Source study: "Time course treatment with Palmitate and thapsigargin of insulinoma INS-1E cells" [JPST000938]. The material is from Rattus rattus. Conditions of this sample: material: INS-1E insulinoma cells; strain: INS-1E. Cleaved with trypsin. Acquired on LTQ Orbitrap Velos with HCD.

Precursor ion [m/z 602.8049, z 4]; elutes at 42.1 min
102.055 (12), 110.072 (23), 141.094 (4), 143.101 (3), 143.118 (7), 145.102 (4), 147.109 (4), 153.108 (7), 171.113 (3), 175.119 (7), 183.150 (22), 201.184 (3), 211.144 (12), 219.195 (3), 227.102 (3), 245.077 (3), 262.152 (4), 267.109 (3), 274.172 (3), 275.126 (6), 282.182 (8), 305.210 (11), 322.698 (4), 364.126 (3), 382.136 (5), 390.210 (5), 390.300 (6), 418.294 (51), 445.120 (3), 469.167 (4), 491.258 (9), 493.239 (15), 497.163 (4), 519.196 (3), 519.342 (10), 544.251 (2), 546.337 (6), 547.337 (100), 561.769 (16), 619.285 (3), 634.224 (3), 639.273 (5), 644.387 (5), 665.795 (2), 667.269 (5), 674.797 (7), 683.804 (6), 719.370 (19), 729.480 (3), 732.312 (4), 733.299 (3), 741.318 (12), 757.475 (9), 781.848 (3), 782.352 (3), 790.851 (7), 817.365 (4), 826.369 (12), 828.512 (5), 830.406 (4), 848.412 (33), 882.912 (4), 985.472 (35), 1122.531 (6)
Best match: [iTRAQ8plex]-LEPLAVDEDHHEDLTQSR
Estimated confidence: very high, 99%
Precursor error: -0.7 ppm
Matched intensity: 89%
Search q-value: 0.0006
From protein: Deoxyhypusine synthase (Dhps, Q6AY53)
Residues: 74-91
Annotation: 547.337 (b2); 418.294 (b1); 985.472 (y8); 848.412 (y7); 110.072 (imm(H)); 183.150 (internal PL-CO); 719.370 (y6); 561.769 (y9++); 493.239 (y8++); 741.318 (y12++); 826.369 (y14++); 211.144 (internal PL); 102.055 (imm(E)); 305.210 (whole tag); 519.342 (a2); 491.258 (y4); 757.475 (b4); 282.182 (internal PLA); 143.118 (internal AV-CO); 790.851 (y13++); 175.119 (y1); 674.797 (y11-H2O++); 1122.531 (y9); 683.804 (y11++); 390.300 (a1); 275.126 (internal HH); 382.136 (internal EDH); 644.387 (b3); 828.512 (b5); 390.210 (y3); 497.163 (internal DEDH); 732.312 (y12-H2O++); 830.406 (y7-H2O); 817.365 (y14-H2O++); 262.152 (y2); 882.912 (y15++); 729.480 (a4); 782.352 (y13-H2O++ 13C); 781.848 (y13-H2O++); 519.196 (internal EDHH); 245.077 (internal DE); 364.126 (internal EDH-H2O); 171.113 (internal AV); 619.285 (y10++); 267.109 (internal HE); 227.102 (internal EP)